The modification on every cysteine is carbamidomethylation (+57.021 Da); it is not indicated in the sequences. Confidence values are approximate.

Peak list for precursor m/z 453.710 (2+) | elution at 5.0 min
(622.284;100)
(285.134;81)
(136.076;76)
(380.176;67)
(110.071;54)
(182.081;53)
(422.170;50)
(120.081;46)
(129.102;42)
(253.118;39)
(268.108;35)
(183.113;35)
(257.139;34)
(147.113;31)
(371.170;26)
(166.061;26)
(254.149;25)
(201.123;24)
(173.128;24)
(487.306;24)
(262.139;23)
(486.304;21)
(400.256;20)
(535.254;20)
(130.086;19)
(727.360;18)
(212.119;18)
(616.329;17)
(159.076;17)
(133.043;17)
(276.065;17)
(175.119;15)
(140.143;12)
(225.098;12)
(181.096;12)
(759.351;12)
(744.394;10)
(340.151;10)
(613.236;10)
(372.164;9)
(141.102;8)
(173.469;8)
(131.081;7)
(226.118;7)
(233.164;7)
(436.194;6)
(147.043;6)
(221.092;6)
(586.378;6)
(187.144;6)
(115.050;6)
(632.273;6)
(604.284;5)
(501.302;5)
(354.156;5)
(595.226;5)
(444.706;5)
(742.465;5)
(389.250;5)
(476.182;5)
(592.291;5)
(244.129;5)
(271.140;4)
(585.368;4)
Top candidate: FHSLCDK, confident, 99%
PTMs: only the fixed ones
Elemental formula: C39H59N11O12S
Backbone bonds with an ion: 6 of 6
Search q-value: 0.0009
Source protein: Thioredoxin (Txn, P10639)
Position in protein: 42-48
Neutral mass: 905.405 Da
Residues whose order the peaks leave open: none
Ions assigned:
| m/z | ion |
|---|---|
| 622.284 | y_5 |
| 285.134 | b_2 |
| 380.176 | y_6 2+ |
| 110.071 | Imm-H |
| 422.170 | y_3 |
| 120.081 | Imm-F |
| 129.102 | y_1-H2O |
| 183.113 | internal SL-H2O |
| 257.139 | a_2 |
| 147.113 | y_1 |
| 371.170 | y_6-H2O 2+ |
| 201.123 | internal SL |
| 173.128 | internal SL-CO |
| 262.139 | y_2 |
| 535.254 | y_4 |
| 130.086 | y_1-NH3 |
| 133.043 | Imm-C(cam) |
| 276.065 | internal CD |
| 225.098 | internal HS |
| 759.351 | y_6 |
| 372.164 | b_3 |
| 354.156 | b_3-H2O |
| 444.706 | precursor-H2O 2+ |
| 476.182 | internal SLCD |
| 244.129 | y_2-H2O |

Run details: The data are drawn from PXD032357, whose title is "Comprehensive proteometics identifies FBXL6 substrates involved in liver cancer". The origin of the sample is Mus musculus. Proteins were proteolysed with trypsin. Spectra from Orbitrap Fusion, fragmentation method HCD.